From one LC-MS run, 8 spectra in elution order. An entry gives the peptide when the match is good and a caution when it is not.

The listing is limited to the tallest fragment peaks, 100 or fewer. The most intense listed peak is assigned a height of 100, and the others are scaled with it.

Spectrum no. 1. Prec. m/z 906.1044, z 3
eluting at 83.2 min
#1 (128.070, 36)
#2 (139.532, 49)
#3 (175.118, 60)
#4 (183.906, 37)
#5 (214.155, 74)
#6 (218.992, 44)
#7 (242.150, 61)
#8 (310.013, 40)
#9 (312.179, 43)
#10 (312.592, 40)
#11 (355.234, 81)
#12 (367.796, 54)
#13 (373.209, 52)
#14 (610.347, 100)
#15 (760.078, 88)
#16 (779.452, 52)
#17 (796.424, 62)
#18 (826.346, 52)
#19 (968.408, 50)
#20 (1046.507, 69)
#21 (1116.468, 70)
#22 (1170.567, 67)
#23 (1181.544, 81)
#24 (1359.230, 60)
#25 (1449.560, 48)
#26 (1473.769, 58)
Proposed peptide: QLLLDC(cam)GLGNGSSTESGTESVVAQHR selected as M+1, 50%; QLLLDC(cam)GLGN(deam)GSSTESGTESVVAQHR, 5%; anything else, 45%
Explained peaks for the first candidate:
y1	175.118
y2	312.179
y5	610.347
y11	1170.567
b2	242.150
b3	355.234
a2	214.155

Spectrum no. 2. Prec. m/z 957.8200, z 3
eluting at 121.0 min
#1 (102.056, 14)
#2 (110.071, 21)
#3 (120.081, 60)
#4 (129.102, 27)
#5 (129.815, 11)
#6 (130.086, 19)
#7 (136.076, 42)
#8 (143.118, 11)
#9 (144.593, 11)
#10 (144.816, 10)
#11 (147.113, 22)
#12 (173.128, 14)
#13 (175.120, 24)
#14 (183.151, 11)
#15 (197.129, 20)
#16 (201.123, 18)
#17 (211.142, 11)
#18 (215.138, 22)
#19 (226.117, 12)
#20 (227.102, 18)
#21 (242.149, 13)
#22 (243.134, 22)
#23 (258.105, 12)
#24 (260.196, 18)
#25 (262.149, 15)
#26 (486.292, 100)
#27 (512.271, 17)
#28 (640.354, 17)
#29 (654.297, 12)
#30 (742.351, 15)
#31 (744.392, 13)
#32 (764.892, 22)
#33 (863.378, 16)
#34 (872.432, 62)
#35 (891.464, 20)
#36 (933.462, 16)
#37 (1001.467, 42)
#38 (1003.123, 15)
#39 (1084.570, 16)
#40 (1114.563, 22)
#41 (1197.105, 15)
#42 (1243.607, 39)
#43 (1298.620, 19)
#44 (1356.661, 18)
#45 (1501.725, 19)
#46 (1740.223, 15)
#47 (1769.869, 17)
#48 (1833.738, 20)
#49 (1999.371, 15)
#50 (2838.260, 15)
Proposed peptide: ELTSVVAENGTGLVGSLELEEEQPELK selected as M+1, 70%; ELTSVVAEN(deam)GTGLVGSLELEEEQPELK, 15%
Explained peaks for the first candidate:
y1	147.113
y2	260.196
y4	486.292
y7	872.432
y9	1114.563
y10	1243.607
b2	243.134
y1-18	129.102
y1-17	130.086
b5-18	512.271
a1	102.056
a2	215.138

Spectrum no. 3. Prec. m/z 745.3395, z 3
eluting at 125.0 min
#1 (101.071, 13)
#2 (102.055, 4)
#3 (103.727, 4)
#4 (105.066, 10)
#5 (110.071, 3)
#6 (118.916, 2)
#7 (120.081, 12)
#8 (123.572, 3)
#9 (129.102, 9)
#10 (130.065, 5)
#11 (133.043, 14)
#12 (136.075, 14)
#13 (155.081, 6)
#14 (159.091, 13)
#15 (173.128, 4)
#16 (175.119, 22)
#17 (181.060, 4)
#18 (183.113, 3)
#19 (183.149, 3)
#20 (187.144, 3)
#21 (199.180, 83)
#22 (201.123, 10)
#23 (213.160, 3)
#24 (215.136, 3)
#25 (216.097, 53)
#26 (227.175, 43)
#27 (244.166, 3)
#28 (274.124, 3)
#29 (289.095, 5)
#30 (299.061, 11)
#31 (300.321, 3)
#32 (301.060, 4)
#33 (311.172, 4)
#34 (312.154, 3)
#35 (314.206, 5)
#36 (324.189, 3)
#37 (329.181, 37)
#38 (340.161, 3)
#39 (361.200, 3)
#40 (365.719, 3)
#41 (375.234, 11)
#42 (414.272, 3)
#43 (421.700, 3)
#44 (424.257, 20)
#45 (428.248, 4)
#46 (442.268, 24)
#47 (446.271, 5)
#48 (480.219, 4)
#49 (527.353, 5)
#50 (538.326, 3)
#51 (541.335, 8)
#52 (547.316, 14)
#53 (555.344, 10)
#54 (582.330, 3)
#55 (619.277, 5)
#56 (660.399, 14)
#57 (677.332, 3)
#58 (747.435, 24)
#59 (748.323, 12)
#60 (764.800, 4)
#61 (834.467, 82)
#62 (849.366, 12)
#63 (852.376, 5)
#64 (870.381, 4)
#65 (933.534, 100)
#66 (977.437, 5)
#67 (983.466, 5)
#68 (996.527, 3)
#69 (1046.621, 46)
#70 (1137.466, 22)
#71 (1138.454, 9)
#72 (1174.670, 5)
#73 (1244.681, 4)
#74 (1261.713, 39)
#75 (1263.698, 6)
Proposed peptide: GPGQGTWWLLC(cam)QTEEEWR selected as M+1, 90%
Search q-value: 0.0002
Explained peaks:
y1	175.119
y2	361.200
y4	619.277
y5	748.323
y6	849.366
y7	977.437
y8	1137.466
b2	155.081
b4	340.161
b8	870.381
b9	983.466
b6-18	480.219
b8-18	852.376
immonium Q	101.071
immonium E	102.055
immonium C(cam)	133.043
immonium W	159.091

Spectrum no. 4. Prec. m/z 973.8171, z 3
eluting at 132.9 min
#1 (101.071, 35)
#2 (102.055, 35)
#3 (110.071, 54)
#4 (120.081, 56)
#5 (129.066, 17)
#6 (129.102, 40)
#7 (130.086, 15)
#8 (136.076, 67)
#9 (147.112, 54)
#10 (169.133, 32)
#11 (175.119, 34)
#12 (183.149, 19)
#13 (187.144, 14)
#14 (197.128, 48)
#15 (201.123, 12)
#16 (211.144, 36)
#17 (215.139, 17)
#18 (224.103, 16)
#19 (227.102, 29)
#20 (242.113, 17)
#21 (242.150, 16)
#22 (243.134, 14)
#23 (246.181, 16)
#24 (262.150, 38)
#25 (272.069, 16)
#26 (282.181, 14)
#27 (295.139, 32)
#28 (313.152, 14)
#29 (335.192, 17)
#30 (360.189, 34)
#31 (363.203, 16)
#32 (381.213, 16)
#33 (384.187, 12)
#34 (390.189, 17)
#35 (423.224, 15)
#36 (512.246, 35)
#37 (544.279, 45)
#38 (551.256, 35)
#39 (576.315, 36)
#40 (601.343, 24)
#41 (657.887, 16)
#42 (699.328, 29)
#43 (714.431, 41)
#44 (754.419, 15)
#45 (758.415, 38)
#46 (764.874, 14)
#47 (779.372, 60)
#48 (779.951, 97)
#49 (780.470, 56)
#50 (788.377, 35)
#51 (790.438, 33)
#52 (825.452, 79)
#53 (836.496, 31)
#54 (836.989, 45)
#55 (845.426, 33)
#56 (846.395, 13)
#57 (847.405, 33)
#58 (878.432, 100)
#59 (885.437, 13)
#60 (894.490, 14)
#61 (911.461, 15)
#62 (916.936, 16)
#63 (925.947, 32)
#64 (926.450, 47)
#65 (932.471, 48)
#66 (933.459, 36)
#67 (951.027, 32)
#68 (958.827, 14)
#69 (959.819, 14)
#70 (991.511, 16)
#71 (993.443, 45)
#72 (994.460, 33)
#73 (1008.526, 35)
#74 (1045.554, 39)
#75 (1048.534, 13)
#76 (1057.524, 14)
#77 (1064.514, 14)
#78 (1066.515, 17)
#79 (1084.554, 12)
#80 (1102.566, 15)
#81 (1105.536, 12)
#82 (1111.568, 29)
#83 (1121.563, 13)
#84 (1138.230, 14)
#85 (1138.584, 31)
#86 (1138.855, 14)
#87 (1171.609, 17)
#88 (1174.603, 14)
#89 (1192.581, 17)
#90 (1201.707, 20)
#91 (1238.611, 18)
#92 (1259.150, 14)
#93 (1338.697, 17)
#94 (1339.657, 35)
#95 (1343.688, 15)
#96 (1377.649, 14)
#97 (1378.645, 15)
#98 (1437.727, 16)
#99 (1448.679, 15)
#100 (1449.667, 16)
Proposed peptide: LQEAFTKIMHQSSGWERVFGTYFR selected as M+1, 50%; anything else, 50%
Explained peaks:
y1	175.119
y3^2	243.134
y8	1045.554
y9	1174.603
y16^2	994.460
b2	242.150
b19^2	1138.584
immonium Q	101.071
immonium E	102.055
immonium H	110.071
immonium F	120.081
immonium Y	136.076

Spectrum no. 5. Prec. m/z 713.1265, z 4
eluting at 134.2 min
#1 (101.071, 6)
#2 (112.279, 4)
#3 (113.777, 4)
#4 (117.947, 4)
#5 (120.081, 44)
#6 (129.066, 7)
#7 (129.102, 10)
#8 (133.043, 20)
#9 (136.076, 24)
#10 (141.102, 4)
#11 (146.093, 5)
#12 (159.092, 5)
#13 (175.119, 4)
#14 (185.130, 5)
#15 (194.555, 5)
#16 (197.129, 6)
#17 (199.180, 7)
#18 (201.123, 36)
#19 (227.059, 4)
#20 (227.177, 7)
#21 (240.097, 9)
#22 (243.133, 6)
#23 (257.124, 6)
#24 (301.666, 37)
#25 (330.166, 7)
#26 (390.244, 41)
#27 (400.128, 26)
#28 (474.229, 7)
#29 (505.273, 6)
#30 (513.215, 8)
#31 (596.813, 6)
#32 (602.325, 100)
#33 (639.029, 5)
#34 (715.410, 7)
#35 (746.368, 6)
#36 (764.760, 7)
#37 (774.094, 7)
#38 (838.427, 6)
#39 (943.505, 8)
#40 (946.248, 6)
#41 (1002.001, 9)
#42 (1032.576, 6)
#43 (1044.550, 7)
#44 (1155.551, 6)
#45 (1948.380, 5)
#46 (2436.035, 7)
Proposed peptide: QQC(cam)LMALDTFKELLITDLLPDSRK selected as M+1, 90%
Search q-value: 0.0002
Explained peaks:
y3	390.244
y4	505.273
y5	602.325
y5^2	301.666
y6	715.410
b2	257.124
y1-18	129.102
b2-17	240.097
b3-17	400.128
b4-17	513.215
b17-18^2	1002.001
a1	101.071
int. AL	185.130
int. EL	243.133
int. LDT	330.166
immonium F	120.081
immonium C(cam)	133.043

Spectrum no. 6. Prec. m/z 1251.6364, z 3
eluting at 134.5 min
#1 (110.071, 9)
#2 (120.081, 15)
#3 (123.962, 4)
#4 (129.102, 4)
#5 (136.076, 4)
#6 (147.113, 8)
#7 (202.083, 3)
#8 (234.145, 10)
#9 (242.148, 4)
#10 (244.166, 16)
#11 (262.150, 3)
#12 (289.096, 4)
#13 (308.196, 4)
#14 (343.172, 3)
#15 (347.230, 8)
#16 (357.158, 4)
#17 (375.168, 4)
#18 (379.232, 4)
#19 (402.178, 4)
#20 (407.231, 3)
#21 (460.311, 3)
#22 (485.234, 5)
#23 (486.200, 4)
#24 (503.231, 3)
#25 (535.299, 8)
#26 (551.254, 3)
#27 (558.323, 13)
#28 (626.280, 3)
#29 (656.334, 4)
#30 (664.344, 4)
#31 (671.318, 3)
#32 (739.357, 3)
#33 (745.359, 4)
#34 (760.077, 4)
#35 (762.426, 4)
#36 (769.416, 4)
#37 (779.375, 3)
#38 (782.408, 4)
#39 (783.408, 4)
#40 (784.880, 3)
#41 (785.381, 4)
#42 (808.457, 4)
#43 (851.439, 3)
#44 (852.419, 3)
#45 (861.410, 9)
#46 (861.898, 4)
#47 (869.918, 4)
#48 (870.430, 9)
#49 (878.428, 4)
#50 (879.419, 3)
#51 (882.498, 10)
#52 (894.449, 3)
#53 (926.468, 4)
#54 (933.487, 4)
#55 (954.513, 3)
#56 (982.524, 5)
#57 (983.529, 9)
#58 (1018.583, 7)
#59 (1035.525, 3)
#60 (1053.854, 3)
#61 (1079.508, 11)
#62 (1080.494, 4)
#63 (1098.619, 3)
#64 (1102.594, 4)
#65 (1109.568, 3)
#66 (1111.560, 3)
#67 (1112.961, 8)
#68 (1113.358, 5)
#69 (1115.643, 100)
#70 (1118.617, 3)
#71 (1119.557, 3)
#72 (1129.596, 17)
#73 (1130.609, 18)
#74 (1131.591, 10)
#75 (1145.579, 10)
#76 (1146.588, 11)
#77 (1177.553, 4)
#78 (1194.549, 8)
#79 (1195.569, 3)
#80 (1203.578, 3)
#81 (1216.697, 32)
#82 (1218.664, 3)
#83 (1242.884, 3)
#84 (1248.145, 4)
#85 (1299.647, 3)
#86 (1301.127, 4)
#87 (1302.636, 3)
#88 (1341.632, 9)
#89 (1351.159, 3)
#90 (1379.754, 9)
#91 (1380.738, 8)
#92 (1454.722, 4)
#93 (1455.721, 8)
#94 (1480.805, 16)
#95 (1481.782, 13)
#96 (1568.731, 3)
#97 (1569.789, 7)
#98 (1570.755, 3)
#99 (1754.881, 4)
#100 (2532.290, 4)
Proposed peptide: VGAGLHNLGNTC(cam)FLNSTIQC(cam)LTYTPPLANYLLSK selected as M+2, 95%
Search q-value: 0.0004
Explained peaks:
y1	147.113
y2	234.145
y3	347.230
y4	460.311
y7	808.457
y9	1018.583
y10	1115.643
y10^2	558.323
y11	1216.697
y12	1379.754
y13	1480.805
b6	535.299
b8	762.426
b10	933.487
b12	1194.549
b13	1341.632
b13^2	671.318
b14	1454.722
b15^2	784.880
b20^2	1079.508
y10-17	1098.619
b12-17	1177.553
b17-18^2	869.918
b18-18^2	926.468
a2	129.102
int. NS	202.083
int. IQ	242.148
int. QC(cam)	289.096
int. PPL	308.196
int. C(cam)LT-18	357.158
int. C(cam)LT	375.168
int. PPLA	379.232
int. IQC(cam)	402.178
int. TIQC(cam)	503.231
int. PPLANY	656.334
immonium H	110.071
immonium F	120.081
immonium Y	136.076
b15^2 M+1	785.381
b14 M+1	1455.721

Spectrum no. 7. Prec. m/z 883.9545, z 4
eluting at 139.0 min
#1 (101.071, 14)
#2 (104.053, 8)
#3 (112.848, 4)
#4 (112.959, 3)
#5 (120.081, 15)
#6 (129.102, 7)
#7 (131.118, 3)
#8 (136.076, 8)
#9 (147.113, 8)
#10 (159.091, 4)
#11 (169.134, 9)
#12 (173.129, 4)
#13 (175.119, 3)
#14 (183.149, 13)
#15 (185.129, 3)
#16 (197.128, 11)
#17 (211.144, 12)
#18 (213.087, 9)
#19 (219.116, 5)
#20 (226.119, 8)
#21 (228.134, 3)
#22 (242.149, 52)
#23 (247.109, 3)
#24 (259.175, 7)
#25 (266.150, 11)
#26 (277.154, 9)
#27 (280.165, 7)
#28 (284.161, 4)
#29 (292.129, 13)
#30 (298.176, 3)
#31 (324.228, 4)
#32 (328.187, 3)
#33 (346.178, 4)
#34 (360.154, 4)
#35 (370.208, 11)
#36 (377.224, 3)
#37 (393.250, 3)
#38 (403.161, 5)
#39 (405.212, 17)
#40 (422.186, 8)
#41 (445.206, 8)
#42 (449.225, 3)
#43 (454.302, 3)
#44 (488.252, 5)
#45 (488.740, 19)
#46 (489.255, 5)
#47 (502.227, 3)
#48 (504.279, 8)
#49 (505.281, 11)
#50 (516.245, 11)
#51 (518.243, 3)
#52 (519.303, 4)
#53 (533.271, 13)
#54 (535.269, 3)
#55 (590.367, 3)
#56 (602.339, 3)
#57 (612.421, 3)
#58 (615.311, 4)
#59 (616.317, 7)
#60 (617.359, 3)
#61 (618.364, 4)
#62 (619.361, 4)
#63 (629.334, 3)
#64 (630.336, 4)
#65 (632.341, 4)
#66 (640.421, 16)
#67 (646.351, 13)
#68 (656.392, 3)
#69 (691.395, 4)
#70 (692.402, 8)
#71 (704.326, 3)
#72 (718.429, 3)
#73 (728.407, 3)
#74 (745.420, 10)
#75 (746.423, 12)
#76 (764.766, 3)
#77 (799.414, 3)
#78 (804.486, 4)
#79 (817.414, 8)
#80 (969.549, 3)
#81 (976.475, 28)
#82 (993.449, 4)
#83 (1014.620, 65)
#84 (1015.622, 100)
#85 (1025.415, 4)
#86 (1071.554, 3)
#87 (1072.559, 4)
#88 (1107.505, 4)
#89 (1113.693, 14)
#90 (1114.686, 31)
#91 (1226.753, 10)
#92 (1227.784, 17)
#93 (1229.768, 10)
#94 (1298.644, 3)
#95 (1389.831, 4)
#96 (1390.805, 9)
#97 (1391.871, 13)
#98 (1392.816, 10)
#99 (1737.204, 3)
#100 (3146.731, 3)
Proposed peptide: KIWLVPIDFDKLEIPQPDFEMPGSDC(cam)LLSK selected as M+2, 30%; anything else, 70%
Explained peaks:
y1	147.113
y9	976.475
y9^2	488.740
y10	1107.505
b5	640.421
y1-18	129.102
a5	612.421
immonium Q	101.071
immonium M	104.053
immonium F	120.081
immonium W	159.091

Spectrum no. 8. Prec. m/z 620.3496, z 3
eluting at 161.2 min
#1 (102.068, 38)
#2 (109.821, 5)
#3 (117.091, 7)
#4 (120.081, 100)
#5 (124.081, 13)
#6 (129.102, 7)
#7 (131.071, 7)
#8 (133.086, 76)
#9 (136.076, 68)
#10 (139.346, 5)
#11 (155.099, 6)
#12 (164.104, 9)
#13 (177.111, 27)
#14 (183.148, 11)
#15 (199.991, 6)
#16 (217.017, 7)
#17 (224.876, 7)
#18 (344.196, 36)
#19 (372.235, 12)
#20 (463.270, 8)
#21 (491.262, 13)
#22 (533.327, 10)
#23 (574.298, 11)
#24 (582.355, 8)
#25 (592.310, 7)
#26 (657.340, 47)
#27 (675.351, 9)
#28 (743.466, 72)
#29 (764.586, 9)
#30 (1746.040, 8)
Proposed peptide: (+26)-LGFFTTYFLPLATTLK, 40%; anything else, 60%
Explained peaks:
y5	533.327
y7	743.466
y7^2	372.235
b3	344.196
b4	491.262
b5	592.310
y1-18	129.102
b5-18	574.298
b6-18	675.351
a4	463.270
immonium F	120.081
immonium Y	136.076

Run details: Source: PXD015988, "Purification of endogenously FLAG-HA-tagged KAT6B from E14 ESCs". The sample is from Mus musculus. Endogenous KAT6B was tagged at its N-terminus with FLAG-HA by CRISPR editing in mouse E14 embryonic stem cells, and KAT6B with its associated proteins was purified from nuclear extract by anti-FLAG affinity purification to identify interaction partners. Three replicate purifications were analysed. Nuclear extract, anti-FLAG bead pull-down, 3xFLAG peptide elution, SDS-PAGE, in-gel trypsin digestion, StageTip cleanup; nanoLC on 50 cm EASY-Spray column, Orbitrap Fusion Lumos DDA with HCD and ion trap MS2. The protease used was trypsin. Peptides were fragmented with HCD and the spectra were recorded on Orbitrap Fusion Lumos.